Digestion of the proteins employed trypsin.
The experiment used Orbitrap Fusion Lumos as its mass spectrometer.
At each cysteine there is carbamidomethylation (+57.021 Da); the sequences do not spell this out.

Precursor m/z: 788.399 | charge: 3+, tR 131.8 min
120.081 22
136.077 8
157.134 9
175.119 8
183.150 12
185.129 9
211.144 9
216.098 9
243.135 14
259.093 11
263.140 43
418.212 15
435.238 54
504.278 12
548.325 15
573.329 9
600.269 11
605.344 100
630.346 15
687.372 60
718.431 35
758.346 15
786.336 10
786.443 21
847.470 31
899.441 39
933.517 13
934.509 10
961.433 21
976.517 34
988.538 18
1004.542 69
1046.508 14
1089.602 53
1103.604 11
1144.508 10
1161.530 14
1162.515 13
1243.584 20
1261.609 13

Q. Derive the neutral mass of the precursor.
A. Computed: 2362.175 Da. Method: (m/z − 1.00728) × 3.

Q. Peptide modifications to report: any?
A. No, none.

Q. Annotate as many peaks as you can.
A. y1 +R (175.119) | y3 +PY (435.238) | y4 +L (548.325) | y5 +G (605.344) | y6 +L (718.431) | y7 +E (847.470) | y8 +E (976.517) | y9 +L (1089.602) | b2 +AL (185.129) | b9 (961.433) | b11 +EA (1161.530) | y3-NH3 (418.212) | b7-H2O (758.346) | b11-NH3 (1144.508) | a2 (157.134) | internal LP-CO (183.150) | internal LP (211.144) | internal TN (216.098) | internal LE (243.135) | internal EE (259.093) | Imm-Y (136.077)

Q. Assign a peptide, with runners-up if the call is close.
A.
#1 ALEEMTTNAEAILEELGLPYR: 99%

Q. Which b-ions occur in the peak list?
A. b2, b9 and b11.

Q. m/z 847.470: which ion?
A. m/z 847.470 corresponds to y7, i.e. the last 7 residues (ELGLPYR), charge 1+.

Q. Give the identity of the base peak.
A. The annotation at m/z 605.344 is y5, which stands for the last 5 residues (GLPYR), charge 1+.